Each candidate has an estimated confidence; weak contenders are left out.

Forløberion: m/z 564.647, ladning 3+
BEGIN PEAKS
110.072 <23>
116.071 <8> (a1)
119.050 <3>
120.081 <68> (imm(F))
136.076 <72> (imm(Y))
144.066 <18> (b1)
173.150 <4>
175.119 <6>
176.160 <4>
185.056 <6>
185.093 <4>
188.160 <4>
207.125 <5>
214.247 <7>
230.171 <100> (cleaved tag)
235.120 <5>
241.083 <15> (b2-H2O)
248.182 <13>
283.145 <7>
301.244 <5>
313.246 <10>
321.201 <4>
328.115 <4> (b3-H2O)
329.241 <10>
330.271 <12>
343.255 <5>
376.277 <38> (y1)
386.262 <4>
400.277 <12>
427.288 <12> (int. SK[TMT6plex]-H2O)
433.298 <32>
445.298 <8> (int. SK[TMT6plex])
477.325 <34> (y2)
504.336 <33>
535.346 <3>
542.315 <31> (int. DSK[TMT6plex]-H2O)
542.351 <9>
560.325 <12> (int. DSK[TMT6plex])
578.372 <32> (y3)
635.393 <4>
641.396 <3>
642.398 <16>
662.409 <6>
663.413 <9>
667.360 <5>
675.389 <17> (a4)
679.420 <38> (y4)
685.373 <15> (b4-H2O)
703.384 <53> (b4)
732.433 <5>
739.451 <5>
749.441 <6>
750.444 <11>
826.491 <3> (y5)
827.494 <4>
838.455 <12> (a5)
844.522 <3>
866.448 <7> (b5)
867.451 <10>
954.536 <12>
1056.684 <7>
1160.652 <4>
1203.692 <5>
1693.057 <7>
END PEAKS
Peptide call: [Acetyl]-TDSK[TMT6plex]YFTTTK[TMT6plex]
Assignment confidence: firm
Other possibilities: none in contention
Elemental formula: C71[13C]8H124N14[15N]2O24
Matched intensity: 63%
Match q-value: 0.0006
Protein: AP-1 complex subunit beta-1 (AP1B1, Q10567)
Taxon: Homo sapiens
Neutral mass: 1690.919 Da

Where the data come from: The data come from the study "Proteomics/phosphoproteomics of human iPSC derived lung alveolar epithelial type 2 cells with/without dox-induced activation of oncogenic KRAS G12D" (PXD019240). This one is from Homo sapiens. Sample details: strain: iPSC line with NKX2-1 GFP and SFTPC tdTomato reporters; material: iPSC-derived alveolar epithelial type 2 cells; genotype: doxycycline-inducible KRAS G12D in AAVS1; extract: whole proteome; tmt mix: doxycycline vs vehicle. The protein sample was treated with trypsin for digestion. Source instrument: Q Exactive HF-X. Where isotope peaks gave a fragment's charge, it was converted to its singly charged m/z.